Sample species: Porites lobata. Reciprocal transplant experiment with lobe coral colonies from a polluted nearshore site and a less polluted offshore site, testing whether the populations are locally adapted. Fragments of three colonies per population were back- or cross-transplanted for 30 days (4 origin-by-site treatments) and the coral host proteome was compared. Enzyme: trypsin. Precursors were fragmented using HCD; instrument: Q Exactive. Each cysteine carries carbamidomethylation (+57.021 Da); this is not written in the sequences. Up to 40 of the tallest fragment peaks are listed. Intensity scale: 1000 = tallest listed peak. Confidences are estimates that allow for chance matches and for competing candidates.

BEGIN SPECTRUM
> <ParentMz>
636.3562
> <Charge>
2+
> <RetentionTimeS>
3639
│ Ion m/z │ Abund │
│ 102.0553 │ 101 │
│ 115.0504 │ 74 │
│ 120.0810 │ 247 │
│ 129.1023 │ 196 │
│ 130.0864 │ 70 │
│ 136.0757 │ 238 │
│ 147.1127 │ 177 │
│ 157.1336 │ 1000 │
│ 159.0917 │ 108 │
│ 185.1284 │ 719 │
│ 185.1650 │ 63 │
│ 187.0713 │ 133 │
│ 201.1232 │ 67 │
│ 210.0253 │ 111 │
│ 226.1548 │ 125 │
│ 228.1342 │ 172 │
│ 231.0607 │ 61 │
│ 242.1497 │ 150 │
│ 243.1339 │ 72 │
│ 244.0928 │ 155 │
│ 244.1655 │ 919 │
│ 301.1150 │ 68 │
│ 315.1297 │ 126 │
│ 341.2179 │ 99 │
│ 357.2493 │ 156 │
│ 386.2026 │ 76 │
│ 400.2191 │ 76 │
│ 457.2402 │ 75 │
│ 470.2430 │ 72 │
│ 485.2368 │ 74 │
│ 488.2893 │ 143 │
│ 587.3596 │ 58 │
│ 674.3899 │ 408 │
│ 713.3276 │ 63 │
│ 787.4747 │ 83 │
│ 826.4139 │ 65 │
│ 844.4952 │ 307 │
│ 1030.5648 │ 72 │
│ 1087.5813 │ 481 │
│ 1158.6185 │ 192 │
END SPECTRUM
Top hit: IAGGEGISVMLPK
Certainty: confident, 99%
Other contenders: none close
Monoisotopic mass: 1270.6955 Da
Precursor mass error: +1.8 ppm
Matched intensity: 80%
Backbone bonds with an ion: 11 of 12
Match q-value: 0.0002
From protein: Peptidase S9 prolyl oligopeptidase catalytic domain-containing protein (PLOB_00029391, A0ABN8NVU3)
Protein positions: 227-239
Peak assignments: {"147.1127": "y1", "244.1655": "y2", "357.2493": "y3", "488.2893": "y4", "587.3596": "y5", "674.3899": "y6", "787.4747": "y7", "844.4952": "y8", "1030.5648": "y10", "1087.5813": "y11", "1158.6185": "y12", "185.1284": "b2", "242.1497": "b3", "485.2368": "b6", "129.1023": "y1-H2O", "130.0864": "y1-NH3", "226.1548": "y2-H2O", "157.1336": "a2", "457.2402": "a6", "115.0504": "GG internal", "187.0713": "GE internal", "201.1232": "IS internal", "244.0928": "GGE internal", "301.1150": "GGEG internal", "315.1297": "AGGE internal", "102.0553": "Imm-E"}